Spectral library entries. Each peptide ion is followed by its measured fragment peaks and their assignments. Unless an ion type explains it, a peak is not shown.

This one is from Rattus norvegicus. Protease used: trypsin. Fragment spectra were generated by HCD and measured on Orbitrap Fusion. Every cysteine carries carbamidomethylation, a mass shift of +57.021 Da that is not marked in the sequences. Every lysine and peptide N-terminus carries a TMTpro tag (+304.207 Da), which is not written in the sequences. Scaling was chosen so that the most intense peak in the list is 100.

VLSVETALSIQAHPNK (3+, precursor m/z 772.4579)
201.123 (5) internal-LS
235.119 (6) internal-HP
305.214 (24) tag ion
376.288 (14) a1
404.283 (35) b1
451.320 (46) y1
517.367 (23) b2
548.336 (10) y2-NH3
565.363 (21) y2
586.388 (10) b3-H2O
604.399 (24) b3
662.415 (100) y3
685.457 (11) b4-H2O
703.467 (21) b4
832.510 (21) b5
915.549 (8) b6-H2O
933.558 (10) b6
986.584 (13) b7-H2O
1004.594 (14) b7
1117.676 (8) b8
1186.699 (11) b9-H2O
How sure: high

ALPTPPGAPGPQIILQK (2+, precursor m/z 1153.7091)
155.081 (4) internal-PG
226.119 (8) internal-PQ
252.134 (4) internal-PPG
305.214 (10) tag ion
323.171 (7) internal-PPGA
348.256 (24) a1
376.251 (100) b1
380.192 (12) internal-PGPQ
451.320 (20) y1
461.340 (13) a2
489.335 (64) b2
493.276 (15) internal-PGPQI
562.350 (5) y2-NH3
579.378 (8) y2
606.360 (11) internal-PGPQII
659.439 (5) a4
669.425 (4) b4-H2O
687.435 (20) b4
692.463 (21) y3
805.546 (11) y4
810.493 (4) y13++
1009.598 (8) b8
1143.743 (3) y7
1297.815 (14) y9
1619.972 (9) y13
How sure: high

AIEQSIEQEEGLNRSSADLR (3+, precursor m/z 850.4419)
158.092 (5) y1-NH3
175.119 (20) y1
240.098 (3) internal-EQ-H2O
243.134 (1) internal-IE
258.108 (2) internal-EQ
271.176 (8) y2-NH3
288.203 (100) y2
305.214 (5) tag ion
348.256 (4) a1
376.251 (12) b1
489.335 (9) b2
561.299 (1) y5
618.378 (7) b3
648.331 (3) y6
746.437 (4) b4
815.459 (4) b5-H2O
833.469 (5) b5
928.540 (1) b6-H2O
1071.555 (2) y10-NH3
1075.596 (2) b7
1131.561 (5) b18++
How sure: high